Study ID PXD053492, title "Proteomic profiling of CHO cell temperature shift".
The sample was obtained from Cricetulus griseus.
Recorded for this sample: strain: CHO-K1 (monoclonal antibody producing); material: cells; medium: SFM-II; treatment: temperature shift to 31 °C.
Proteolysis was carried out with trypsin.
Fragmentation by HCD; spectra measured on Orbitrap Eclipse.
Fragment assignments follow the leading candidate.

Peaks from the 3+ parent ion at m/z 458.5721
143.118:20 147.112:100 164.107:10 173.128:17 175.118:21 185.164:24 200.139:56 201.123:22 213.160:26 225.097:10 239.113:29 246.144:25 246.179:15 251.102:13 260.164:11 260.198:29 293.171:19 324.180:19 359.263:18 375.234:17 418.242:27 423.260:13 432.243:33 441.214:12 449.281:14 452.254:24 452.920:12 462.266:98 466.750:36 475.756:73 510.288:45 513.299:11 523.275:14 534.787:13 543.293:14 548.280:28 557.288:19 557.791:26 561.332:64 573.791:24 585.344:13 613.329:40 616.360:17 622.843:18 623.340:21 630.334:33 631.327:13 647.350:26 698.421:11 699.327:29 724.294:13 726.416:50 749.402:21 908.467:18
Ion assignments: 147.112 y1; 246.179 y2; 359.263 y3; 616.360 y5; 908.467 y7; 523.275 y8^2+; 573.791 y9^2+; 630.334 y10^2+; 200.139 a2
Best candidate: NITHYEEQLVK (prob. 0.99)
Formula: C61H96N16O20; Calculated mass: 1372.6987 Da; Precursor mass error: -3.1 ppm; Intensity explained: 21%; Backbone bonds with an ion: 8 of 10; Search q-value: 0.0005; Neutral mass: 1372.694 Da; Residues the ladder does not order: Y5-E6, E7-Q8
Likely also present: IDREVLHSYLK, 3+, precursor 458.25. Ions: 260.198 y2; 423.260 y3; 510.288 y4; 613.329 b5; 647.350 y5; 726.416 b6